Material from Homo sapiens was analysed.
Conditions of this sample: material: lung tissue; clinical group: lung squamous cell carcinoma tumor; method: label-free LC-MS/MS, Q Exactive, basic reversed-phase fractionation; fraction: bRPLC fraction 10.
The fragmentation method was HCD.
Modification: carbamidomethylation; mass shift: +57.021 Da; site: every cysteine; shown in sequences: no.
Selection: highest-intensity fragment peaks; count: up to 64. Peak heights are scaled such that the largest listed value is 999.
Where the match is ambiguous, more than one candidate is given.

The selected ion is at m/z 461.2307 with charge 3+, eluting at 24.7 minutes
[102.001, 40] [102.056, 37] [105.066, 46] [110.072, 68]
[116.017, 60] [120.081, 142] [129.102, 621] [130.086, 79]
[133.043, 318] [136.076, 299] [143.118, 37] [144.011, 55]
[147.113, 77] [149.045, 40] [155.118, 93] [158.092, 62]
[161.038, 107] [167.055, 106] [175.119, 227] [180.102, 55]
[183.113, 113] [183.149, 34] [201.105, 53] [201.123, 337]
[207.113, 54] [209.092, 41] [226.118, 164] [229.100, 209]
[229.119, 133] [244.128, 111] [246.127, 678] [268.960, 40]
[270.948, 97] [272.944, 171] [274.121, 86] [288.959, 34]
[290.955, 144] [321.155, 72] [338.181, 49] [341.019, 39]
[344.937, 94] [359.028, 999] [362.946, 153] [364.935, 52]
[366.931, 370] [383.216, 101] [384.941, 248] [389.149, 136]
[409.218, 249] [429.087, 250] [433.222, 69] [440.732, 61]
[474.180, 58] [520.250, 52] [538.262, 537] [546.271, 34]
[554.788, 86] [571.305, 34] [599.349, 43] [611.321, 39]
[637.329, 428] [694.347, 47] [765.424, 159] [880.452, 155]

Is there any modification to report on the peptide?
None to report.

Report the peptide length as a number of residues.
11 residues long.

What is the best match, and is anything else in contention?
  CLDLDKVEAYR (prob. 99%)

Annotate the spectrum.
imm. E (102.056), a1 (133.043), imm. Y (136.076), y1-17 (158.092), y1 (175.119), a2 (246.127), b2 (274.121), y2-17 (321.155), y2 (338.181), y6^2 (383.216), b3 (389.149), y3 (409.218), y7^2 (440.732), y4-18 (520.250), y4 (538.262), y9-17^2 (546.271), y9^2 (554.788), y10^2 (611.321), y5 (637.329), y6 (765.424), y7 (880.452)

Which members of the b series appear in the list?
b2 and b3.